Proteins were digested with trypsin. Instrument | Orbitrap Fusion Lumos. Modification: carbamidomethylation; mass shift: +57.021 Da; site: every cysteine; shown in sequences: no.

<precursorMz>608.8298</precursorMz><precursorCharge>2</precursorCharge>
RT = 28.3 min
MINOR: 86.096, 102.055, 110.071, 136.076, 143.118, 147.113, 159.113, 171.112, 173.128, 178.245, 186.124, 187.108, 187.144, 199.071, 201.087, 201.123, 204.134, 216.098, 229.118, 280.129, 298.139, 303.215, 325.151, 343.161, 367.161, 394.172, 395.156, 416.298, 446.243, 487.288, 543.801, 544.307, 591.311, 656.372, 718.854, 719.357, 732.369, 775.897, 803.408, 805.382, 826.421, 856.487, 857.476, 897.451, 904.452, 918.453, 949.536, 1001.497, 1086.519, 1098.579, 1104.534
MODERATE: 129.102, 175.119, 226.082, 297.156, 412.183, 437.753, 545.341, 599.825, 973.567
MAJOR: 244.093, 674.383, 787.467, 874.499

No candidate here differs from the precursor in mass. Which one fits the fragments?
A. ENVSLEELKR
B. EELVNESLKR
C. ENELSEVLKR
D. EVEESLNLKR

A
How many b and y ions does each candidate match? 13 for A, 4 for B, 7 for C and 5 for D.

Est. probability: 0.99
Peaks accounted for: {"874.499": "y7", "244.093": "b2", "674.383": "y5", "787.467": "y6", "599.825": "precursor-H2O 2+", "226.082": "b2-H2O", "973.567": "y8", "175.119": "y1", "545.341": "y4", "437.753": "y7 2+", "412.183": "b4-H2O", "325.151": "b3-H2O", "86.096": "imm(L/I)", "343.161": "b3", "416.298": "y3", "487.288": "y8 2+", "102.055": "a1", "303.215": "y2", "856.487": "y7-H2O", "201.123": "internal SL", "544.307": "y9 2+", "216.098": "a2", "656.372": "y5-H2O", "857.476": "y7-NH3", "173.128": "internal SL-CO", "187.108": "internal VS", "159.113": "internal VS-CO"}